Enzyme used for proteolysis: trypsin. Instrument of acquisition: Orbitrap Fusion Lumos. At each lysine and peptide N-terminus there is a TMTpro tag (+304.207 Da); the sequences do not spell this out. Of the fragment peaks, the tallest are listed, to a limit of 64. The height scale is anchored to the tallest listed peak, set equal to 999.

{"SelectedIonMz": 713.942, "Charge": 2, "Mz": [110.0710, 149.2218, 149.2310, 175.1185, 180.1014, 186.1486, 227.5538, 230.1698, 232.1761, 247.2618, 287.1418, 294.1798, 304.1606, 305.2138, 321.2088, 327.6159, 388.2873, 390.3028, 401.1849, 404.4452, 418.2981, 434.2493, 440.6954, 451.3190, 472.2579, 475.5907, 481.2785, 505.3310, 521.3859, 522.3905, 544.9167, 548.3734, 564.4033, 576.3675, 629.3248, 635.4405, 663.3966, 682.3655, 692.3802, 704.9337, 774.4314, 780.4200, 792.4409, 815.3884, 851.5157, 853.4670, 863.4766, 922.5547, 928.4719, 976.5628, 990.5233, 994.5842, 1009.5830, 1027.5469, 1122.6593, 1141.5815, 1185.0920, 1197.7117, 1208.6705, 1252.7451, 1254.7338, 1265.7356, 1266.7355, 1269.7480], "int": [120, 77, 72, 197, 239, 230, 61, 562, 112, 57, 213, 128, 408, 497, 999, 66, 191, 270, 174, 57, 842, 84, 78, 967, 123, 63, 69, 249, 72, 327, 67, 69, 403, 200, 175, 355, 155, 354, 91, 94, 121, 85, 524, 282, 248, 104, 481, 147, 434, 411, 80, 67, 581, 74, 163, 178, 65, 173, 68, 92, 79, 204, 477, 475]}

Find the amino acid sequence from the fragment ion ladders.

The precursor sits at m/z 713.942 with charge 2+, so the neutral mass is 1425.869 Da.

y series from the C-terminal end, starting value H2O + H+ (19.018):
y1 451.3190: +432.3012 = K(+304.21)
y2 564.4033: +113.0843 = L/I
y3 635.4405: +71.0372 = A
y5 851.5157: +216.0752 = tentatively C + L/I, or D + T, or E + S, order unknown
y6 922.5547: +71.0390 = A
y7 1009.5830: +87.0283 = S
Intact peptide (MH+) less the final y ion: 417.29 = L/I with the terminal +304.21

From the N-terminus, the b series, with one proton (1.007) as its origin:
b1 418.2981: +417.2908 = L/I with the terminal +304.21
b2 505.3310: +87.0329 = S
b3 576.3675: +71.0365 = A
b4 663.3966: +87.0291 = S
b5 792.4409: +129.0443 = E
b6 863.4766: +71.0357 = A
b7 976.5628: +113.0862 = L/I
Remainder from the last b ion to MH+ minus water: 432.30 = K(+304.21)

Record: peptide ISASEALK, matched; mass 1425.869 Da, calculated. The masses do not tell L from I, so that choice is not read from the ladders.

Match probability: 99%
Assigned peaks:
whole tag	305.2138
a1	390.3028
b1	418.2981
y1	451.3190
b2	505.3310
a3	548.3734
y2	564.4033
b3	576.3675
y3	635.4405
b4	663.3966
p-18^2+	704.9337
b5-18	774.4314
b5	792.4409
y5	851.5157
b6	863.4766
y6	922.5547
b7	976.5628
y7	1009.5830